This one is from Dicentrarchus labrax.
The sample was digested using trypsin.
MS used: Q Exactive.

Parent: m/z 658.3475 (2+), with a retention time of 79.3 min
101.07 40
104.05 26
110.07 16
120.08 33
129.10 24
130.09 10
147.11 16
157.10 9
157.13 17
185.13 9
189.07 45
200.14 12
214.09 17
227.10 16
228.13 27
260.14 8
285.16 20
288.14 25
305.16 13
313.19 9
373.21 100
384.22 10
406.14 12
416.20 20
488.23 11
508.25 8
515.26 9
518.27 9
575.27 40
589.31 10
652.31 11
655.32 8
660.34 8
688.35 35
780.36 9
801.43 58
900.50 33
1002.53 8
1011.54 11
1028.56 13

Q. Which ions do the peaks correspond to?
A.
101.07 Imm-Q
104.05 Imm-M
129.10 y(1)-H2O
130.09 y(1)-NH3
147.11 y(1)
157.10 int GV
189.07 b(2)
200.14 int VQ-CO
227.10 int PE
228.13 int VQ
260.14 a(3)
285.16 int GVQ
288.14 b(3)
373.21 y(3)
384.22 int GVQV
416.20 b(4)
488.23 y(4)
515.26 b(5)
575.27 y(5)
688.35 y(6)
801.43 y(7)
900.50 y(8)
1011.54 y(9)-NH3
1028.56 y(9)

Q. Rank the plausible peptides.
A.
* MGVQVLISDPEK (99%)

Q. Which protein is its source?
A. T-complex protein 1 subunit alpha (tcp1, A0A8C4HI18), residues 257 to 268.

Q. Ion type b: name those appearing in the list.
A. b2, b3, b4 and b5.

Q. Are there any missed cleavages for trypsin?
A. The peptide contains none.